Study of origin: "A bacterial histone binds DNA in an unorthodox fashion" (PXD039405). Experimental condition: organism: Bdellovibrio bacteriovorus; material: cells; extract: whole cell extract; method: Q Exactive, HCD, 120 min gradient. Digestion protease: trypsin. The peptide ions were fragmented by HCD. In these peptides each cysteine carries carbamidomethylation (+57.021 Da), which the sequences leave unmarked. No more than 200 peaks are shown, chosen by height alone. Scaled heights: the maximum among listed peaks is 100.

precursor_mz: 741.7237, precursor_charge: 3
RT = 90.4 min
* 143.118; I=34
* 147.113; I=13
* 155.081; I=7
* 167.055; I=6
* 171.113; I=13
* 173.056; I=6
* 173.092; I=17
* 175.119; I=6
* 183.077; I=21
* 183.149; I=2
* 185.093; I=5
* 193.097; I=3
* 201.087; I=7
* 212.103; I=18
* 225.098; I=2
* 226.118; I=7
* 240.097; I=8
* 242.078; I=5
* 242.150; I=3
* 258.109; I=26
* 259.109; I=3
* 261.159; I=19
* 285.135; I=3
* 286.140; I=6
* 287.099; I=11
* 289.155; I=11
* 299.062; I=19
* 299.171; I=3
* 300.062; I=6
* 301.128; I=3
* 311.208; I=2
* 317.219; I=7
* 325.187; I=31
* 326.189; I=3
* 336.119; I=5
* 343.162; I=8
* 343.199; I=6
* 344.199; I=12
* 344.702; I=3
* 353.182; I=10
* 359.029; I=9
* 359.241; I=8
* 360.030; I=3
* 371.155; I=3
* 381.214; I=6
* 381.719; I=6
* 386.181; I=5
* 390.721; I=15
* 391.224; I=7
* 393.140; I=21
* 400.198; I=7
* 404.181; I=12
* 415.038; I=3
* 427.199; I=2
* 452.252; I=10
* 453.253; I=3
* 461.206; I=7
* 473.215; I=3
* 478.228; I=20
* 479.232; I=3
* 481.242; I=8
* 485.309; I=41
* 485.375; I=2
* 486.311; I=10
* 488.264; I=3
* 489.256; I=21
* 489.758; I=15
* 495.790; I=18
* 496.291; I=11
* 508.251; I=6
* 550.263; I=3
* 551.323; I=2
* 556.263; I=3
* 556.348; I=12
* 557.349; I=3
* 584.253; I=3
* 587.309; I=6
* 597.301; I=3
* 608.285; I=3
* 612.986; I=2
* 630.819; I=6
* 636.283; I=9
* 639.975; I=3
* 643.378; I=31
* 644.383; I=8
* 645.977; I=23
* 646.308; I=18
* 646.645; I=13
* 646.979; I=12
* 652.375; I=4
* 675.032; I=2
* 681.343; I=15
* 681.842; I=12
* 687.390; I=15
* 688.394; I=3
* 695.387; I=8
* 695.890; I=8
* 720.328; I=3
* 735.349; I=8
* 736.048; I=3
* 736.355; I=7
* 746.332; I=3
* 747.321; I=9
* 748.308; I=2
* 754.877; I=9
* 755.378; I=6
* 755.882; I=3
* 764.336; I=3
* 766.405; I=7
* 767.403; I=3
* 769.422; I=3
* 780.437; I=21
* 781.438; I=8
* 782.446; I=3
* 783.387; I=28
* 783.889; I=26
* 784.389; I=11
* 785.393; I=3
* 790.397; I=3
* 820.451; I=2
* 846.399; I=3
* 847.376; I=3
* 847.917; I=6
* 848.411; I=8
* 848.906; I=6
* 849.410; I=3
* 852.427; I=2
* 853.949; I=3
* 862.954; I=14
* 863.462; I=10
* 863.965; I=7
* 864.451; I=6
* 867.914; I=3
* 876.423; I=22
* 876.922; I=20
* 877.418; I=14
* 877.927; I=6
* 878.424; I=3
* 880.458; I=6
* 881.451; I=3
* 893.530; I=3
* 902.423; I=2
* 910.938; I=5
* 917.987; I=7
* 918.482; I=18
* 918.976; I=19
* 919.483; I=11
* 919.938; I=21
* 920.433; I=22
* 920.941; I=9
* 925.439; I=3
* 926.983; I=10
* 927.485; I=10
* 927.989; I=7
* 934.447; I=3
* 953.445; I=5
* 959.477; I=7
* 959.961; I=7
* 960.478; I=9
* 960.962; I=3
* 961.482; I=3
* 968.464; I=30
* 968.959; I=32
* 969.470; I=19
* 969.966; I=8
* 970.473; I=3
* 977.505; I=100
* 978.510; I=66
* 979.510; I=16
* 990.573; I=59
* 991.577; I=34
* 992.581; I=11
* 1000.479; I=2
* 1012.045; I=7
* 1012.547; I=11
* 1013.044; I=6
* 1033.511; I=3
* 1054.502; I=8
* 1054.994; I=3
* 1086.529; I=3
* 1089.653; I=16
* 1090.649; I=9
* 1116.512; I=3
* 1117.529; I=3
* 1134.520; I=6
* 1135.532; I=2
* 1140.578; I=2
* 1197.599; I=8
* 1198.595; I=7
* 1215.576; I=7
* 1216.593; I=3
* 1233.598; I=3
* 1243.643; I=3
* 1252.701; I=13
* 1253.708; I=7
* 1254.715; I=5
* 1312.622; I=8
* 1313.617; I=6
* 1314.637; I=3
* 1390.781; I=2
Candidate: EAGIQSTFHYVPLHSAPAGLK
Posterior probability: 99%
Calculated monoisotopic mass: 2222.1484 Da; Explained intensity: 36%; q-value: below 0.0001; Species: Bdellovibrio bacteriovorus
Identified fragments: 147.113 -> y1+, 317.219 -> y3+, 485.309 -> y5+, 556.348 -> y6+, 643.378 -> y7+, 780.437 -> y8+, 390.721 -> y8++, 893.530 -> y9+, 990.573 -> y10+, 495.790 -> y10++, 1089.653 -> y11+, 1252.701 -> y12+, 695.387 -> y13++, 862.954 -> y16++, 926.983 -> y17++, 1012.045 -> y19++, 675.032 -> y19+++, 201.087 -> b2+, 258.109 -> b3+, 1134.520 -> b10+, 1233.598 -> b11+, 381.719 -> y8-H2O++, 853.949 -> y16-H2O++, 917.987 -> y17-H2O++, 918.482 -> y17-NH3++, 183.077 -> b2-H2O+, 240.097 -> b3-H2O+, 353.182 -> b4-H2O+, 481.242 -> b5-H2O+, 953.445 -> b9-H2O+, 1116.512 -> b10-H2O+, 1215.576 -> b11-H2O+, 1312.622 -> b12-H2O+, 173.092 -> a2+, 736.048 -> p-NH3+++, 226.118 -> internal-PAG, 242.150 -> internal-AGI, 299.171 -> internal-GIQ, 386.181 -> internal-TFH, 400.198 -> internal-HYV, 473.215 -> internal-STFH, 391.224 -> y8++ 13C, 486.311 -> y5+ 13C, 496.291 -> y10++ 13C, 557.349 -> y6+ 13C, 644.383 -> y7+ 13C, 695.890 -> y13++ 13C, 781.438 -> y8+ 13C, 782.446 -> y8+ 13C2, 863.462 -> y16++ 13C, 863.965 -> y16++ 13C2, 918.976 -> y17-NH3++ 13C, 919.483 -> y17-NH3++ 13C2, 927.485 -> y17++ 13C, 927.989 -> y17++ 13C2, 991.577 -> y10+ 13C, 992.581 -> y10+ 13C2, 1012.547 -> y19++ 13C, 1013.044 -> y19++ 13C2, 1090.649 -> y11+ 13C, 1135.532 -> b10+ 13C, 1253.708 -> y12+ 13C, 1254.715 -> y12+ 13C2, 1313.617 -> b12-H2O+ 13C
Further peaks fit a co-eluting peptide: GIDGYPNNTVASFK (2+), giving 171.113 -> b2+, 286.140 -> b3+, 343.162 -> b4+, 381.214 -> y3+, 452.252 -> y4+, 551.323 -> y5+, 766.405 -> y7+, 880.458 -> y8+, 977.505 -> y9+